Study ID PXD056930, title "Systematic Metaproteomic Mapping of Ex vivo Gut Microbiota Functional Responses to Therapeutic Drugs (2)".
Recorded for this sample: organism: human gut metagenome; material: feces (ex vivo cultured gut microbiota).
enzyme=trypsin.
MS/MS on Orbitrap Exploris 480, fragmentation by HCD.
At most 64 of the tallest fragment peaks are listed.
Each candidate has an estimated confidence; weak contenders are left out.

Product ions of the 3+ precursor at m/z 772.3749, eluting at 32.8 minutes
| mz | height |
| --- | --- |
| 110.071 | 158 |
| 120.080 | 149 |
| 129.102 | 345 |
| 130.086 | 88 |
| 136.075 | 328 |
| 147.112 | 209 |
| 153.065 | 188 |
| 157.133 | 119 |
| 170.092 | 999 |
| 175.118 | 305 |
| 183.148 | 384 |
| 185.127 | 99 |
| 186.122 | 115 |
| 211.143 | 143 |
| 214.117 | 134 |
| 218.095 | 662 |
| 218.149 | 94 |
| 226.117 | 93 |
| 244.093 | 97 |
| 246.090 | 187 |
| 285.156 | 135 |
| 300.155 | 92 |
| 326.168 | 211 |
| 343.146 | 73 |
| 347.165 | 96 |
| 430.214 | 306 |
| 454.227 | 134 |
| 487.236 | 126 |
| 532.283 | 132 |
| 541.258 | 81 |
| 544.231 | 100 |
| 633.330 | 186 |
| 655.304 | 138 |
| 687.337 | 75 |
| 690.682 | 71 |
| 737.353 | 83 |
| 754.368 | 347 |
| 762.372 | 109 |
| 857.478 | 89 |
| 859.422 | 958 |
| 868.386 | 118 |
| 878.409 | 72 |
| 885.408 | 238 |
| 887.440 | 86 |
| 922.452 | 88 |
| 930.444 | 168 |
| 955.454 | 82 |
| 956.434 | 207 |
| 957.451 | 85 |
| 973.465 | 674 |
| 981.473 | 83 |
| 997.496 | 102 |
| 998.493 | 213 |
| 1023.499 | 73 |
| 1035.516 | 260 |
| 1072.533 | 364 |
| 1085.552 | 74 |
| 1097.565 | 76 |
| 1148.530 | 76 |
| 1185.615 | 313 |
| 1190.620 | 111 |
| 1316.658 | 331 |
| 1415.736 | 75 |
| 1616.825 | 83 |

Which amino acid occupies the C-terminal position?
Arginine, written R.

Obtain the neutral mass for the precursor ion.
2314.103 Da, where the mass equals 3 times (m/z − 1.00728).

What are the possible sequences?
NMPIDQSNVMLVNPETGKGDR
Assignment confidence: 99%

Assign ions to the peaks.
175.118 y1+ | 347.165 y3+ | 532.283 y5+ | 633.330 y6+ | 762.372 y7+ | 859.422 y8+ | 430.214 y8++ | 973.465 y9+ | 487.236 y9++ | 1072.533 y10+ | 1185.615 y11+ | 1316.658 y12+ | 1415.736 y13+ | 930.444 y17++ | 1035.516 y19++ | 690.682 y19+++ | 246.090 b2+ | 343.146 b3+ | 955.454 y9-H2O+ | 956.434 y9-NH3+ | 218.095 a2+ | 183.148 int PI-CO | 186.122 int GK | 211.143 int PI | 214.117 int NV | 244.093 int DQ | 326.168 int PID | 454.227 int PIDQ | 541.258 int PIDQS | 655.304 int PIDQSN